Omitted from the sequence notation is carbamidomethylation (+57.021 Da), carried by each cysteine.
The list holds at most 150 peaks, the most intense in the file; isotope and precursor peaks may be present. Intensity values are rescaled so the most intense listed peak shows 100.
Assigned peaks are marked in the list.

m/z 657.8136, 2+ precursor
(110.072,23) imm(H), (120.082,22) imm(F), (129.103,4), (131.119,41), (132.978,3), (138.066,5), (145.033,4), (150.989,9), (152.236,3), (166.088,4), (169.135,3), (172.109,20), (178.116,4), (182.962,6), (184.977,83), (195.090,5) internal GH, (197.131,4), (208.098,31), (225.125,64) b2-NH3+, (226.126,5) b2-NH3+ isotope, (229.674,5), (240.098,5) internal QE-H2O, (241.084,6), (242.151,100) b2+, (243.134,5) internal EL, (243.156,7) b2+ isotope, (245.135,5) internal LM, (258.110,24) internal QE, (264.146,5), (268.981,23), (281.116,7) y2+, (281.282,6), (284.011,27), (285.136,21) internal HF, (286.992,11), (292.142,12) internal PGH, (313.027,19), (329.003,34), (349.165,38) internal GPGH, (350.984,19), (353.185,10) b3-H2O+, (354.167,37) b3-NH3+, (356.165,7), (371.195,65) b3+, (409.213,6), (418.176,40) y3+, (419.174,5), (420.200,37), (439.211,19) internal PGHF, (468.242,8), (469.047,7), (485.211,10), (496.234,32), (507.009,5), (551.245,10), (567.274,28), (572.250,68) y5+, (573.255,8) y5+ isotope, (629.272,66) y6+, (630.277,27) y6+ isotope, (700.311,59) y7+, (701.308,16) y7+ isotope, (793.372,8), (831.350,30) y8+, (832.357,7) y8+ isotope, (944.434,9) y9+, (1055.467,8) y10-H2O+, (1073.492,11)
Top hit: LQELMAGPGHFD [high, 99%]
Chemical formula: C58H87N15O18S
Calculated mass: 1313.6074 Da
Error: +4.0 ppm
Bonds covered: 8 of 11
Protein's organism: Homo sapiens
Measured neutral mass: 1313.613 Da
Stretches of unproven order: L1-Q2, P8-G9, F11-D12

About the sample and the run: The origin of the sample is Homo sapiens. Fragmentation mode: HCD.